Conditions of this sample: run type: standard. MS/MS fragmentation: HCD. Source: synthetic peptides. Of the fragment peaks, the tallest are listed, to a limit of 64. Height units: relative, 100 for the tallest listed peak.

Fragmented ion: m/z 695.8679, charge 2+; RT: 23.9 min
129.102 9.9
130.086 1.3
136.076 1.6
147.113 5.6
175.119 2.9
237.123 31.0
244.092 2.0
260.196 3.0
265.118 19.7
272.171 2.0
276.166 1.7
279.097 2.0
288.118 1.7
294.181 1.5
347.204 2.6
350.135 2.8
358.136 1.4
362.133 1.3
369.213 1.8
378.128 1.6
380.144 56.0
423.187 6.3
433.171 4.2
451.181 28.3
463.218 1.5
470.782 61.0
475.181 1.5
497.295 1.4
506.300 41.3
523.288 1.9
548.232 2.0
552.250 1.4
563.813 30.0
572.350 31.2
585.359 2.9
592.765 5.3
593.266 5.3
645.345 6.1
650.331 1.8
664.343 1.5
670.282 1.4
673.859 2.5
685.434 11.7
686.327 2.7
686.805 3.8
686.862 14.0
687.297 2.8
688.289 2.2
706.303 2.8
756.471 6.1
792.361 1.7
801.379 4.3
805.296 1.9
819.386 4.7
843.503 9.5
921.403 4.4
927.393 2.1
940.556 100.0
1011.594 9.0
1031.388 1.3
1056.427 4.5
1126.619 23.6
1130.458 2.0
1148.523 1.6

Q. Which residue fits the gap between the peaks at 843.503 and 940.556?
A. The residue mass of proline (P) is 97.053, which matches the gap of 97.053.

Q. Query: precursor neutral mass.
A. That works out to 1389.721 Da: (m/z − 1.00728) × 2.

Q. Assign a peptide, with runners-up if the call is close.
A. TYDAPSALPKATR
Confidence: very high
Other candidates: none

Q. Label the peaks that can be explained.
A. 136.076 (imm. Y), 175.119 (y1), 237.123 (a2), 265.118 (b2), 276.166 (y2), 279.097 (internal YD), 347.204 (y3), 350.135 (internal YDA), 362.133 (b3-H2O), 369.213 (internal PSAL), 380.144 (b3), 423.187 (a4), 433.171 (b4-H2O), 451.181 (b4), 470.782 (y9++), 497.295 (y10-H2O++), 506.300 (y10++), 548.232 (b5), 563.813 (y11++), 572.350 (y5), 645.345 (y12++), 685.434 (y6), 686.862 (p-H2O++), 688.289 (b7-H2O), 706.303 (b7), 756.471 (y7), 801.379 (b8-H2O), 819.386 (b8), 843.503 (y8), 940.556 (y9), 1011.594 (y10), 1126.619 (y11)

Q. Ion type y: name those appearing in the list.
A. y1, y2, y3, y5, y6, y7, y8, y9, y10, y11 and y12.

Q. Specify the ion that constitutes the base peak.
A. m/z 940.556 is labelled y9, which refers to the last 9 residues (PSALPKATR), charge 1+.